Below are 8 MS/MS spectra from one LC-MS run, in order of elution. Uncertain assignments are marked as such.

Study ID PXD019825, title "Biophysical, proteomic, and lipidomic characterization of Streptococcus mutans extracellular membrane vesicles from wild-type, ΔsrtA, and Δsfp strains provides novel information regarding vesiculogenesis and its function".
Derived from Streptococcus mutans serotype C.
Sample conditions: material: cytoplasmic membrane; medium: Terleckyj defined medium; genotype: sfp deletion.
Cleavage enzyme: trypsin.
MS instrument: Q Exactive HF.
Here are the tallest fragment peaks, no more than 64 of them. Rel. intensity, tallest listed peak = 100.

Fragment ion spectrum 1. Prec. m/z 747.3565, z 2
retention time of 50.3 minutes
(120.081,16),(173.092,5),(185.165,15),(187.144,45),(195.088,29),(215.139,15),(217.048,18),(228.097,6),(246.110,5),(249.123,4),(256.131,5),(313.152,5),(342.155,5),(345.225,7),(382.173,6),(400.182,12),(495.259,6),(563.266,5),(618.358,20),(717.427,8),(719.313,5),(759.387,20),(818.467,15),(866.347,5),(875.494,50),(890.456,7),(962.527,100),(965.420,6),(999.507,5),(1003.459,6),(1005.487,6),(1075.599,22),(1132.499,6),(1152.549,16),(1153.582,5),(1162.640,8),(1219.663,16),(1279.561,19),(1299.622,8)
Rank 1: TIFEDEPVSEEAK
Reliability: 0.90
Not ruled out: none found
Explained intensity: 24%
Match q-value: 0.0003
Organism: Streptococcus mutans
Neutral mass: 1492.698 Da
Marked peaks: 187.144 a2+; 759.387 y7+; 1279.561 y11+; 120.081 immonium F; 215.139 b2+; 1003.459 y9+; 1132.499 y10+; 563.266 y5+
Likely also present: ATTGSISGTVSSVGIR (2+, m/z 746.90): 173.092 b2+; 345.225 y3+; 618.358 y6+; 717.427 y7+; 818.467 y8+; 875.494 y9+; 962.527 y10+; 1162.640 y12+; 1219.663 y13+

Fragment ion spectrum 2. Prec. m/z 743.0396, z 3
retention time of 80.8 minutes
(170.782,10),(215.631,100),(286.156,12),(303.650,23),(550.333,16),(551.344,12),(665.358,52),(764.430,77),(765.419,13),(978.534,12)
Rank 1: VWKYDQEAETNVVDVYIR
Reliability: 0.60
Not ruled out: none found
Neutral mass: 2226.097 Da
Marked peaks: 764.430 y6+; 665.358 y5+; 550.333 y4+; 286.156 b2+

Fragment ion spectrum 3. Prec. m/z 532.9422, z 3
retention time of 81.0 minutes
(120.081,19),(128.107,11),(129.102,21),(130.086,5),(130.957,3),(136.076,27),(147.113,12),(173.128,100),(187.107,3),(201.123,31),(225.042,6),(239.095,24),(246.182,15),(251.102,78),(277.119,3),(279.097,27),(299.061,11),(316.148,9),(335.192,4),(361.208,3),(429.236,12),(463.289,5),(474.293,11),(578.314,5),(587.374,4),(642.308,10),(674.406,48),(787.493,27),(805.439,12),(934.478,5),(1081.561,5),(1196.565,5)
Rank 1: SILSDFENLDKTSK
Reliability: 0.99
Not ruled out: none found
Explained intensity: 46%
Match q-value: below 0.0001
Organism: Streptococcus mutans
Neutral mass: 1595.805 Da
Marked peaks: 173.128 a2+; 201.123 b2+; 129.102 y1-H2O+; 120.081 immonium F; 805.439 y7+; 429.236 int. ILSD; 147.113 y1+; 642.308 y11++; 316.148 int. LSD; 130.086 y1-NH3+; 934.478 y8+; 578.314 y5+; 463.289 y4+; 1081.561 y9+; 1196.565 y10+; 335.192 y3+

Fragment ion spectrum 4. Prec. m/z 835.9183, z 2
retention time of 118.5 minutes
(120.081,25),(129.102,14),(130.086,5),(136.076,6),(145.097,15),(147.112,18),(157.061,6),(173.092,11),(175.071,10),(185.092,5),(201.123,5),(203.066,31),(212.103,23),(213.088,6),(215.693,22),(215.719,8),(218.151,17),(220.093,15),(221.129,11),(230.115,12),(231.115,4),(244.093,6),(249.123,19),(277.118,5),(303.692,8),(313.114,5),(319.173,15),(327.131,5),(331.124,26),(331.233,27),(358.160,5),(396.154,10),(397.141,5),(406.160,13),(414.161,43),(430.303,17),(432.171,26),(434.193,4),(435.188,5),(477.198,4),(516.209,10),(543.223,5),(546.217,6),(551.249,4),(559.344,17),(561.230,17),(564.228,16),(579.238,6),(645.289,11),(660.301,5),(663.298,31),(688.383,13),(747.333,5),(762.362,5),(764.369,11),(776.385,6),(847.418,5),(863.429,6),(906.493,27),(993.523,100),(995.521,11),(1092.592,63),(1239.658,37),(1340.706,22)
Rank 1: SDQTFVSAFEEVLAK
Reliability: 0.99
Not ruled out: none found
Explained intensity: 72%
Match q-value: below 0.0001
Organism: Streptococcus mutans
Neutral mass: 1669.822 Da
Marked peaks: 993.523 y9+; 1092.592 y10+; 414.161 b4-H2O+; 1239.658 y11+; 203.066 b2+; 906.493 y8+; 331.233 y3+; 432.171 b4+; 331.124 b3+; 120.081 immonium F; 212.103 int. QT-H2O; 1340.706 y12+; 249.123 int. TF; 147.112 y1+; 561.230 b5-H2O+; 218.151 y2+; 559.344 y5+; 430.303 y4+; 129.102 y1-H2O+; 406.160 int. FEE; 688.383 y6+; 230.115 int. QT; 221.129 int. TF-CO; 175.071 a2+; 244.093 int. DQ; 579.238 b5+; 660.301 b6-H2O+; 277.118 int. FE; 435.188 int. SAFE; 358.160 int. EEV; 130.086 y1-NH3+; 313.114 b3-H2O+; 201.123 y2-NH3+; 747.333 b7-H2O+; 231.115 int. TF-H2O; 551.249 a5+; 477.198 int. AFEE

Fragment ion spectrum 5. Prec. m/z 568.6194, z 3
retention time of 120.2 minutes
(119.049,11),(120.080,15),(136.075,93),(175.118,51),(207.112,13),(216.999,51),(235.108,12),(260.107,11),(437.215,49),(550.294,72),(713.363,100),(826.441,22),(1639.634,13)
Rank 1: AYMQVGEVLYLFDR
Reliability: 0.90
Not ruled out: none found
Explained intensity: 85%
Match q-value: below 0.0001
Neutral mass: 1702.836 Da
Marked peaks: 713.363 y5+; 136.075 immonium Y; 550.294 y4+; 175.118 y1+; 437.215 y3+; 826.441 y6+; 120.080 immonium F; 207.112 a2+; 235.108 b2+; 260.107 int. MQ

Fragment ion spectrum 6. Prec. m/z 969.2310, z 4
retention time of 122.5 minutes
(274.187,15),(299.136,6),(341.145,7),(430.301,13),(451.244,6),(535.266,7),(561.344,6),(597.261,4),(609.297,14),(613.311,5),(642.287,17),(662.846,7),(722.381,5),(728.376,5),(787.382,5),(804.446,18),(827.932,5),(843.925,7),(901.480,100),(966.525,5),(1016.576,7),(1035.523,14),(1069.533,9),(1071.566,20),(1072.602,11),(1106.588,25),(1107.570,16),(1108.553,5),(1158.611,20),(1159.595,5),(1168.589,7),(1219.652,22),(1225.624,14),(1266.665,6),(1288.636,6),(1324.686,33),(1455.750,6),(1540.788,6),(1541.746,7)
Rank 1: EFKHEADIVVGVPNSSLSAAMGFAEESGLPNEMGLIK
Reliability: 0.90
Not ruled out: none found
Explained intensity: 57%
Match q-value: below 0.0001
Organism: Streptococcus mutans
Neutral mass: 3872.895 Da
Marked peaks: 901.480 y8+; 1324.686 b12+; 1071.566 y10+; 1158.611 y11+; 642.287 int. PNEMGL; 1225.624 b11+; 430.301 y4+; 1069.533 b9+; 1168.589 b10+; 662.846 b12++; 341.145 int. PNE; 535.266 b9++; 451.244 y8++; 299.136 int. PNS; 561.344 y5+; 728.376 b21+++; 613.311 b11++

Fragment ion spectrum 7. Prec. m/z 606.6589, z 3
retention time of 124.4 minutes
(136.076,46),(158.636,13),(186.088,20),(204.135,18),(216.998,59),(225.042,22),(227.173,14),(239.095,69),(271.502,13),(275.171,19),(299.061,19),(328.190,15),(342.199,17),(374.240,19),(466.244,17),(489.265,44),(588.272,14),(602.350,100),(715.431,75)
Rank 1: QALYEEAANIIIDVAGK
Reliability: 0.90
Not ruled out: none found
Explained intensity: 63%
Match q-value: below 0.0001
Organism: Streptococcus mutans
Neutral mass: 1816.955 Da
Marked peaks: 602.350 y6+; 715.431 y7+; 136.076 immonium Y; 489.265 y5+; 186.088 int. AN; 374.240 y4+; 275.171 y3+; 204.135 y2+; 342.199 int. IID; 588.272 b5-NH3+; 227.173 int. II

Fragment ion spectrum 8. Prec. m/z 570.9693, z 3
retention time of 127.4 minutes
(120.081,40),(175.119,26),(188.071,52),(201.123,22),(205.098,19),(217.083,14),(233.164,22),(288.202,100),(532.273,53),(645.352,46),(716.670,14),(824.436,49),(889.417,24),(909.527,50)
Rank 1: IFTFLSLDEIEDIR
Reliability: 0.90
Not ruled out: none found
Explained intensity: 63%
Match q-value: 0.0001
Organism: Streptococcus mutans
Neutral mass: 1709.886 Da
Marked peaks: 288.202 y2+; 532.273 y4+; 645.352 y5+; 120.081 immonium F; 175.119 y1+; 889.417 y7+; 201.123 int. LS; 233.164 a2+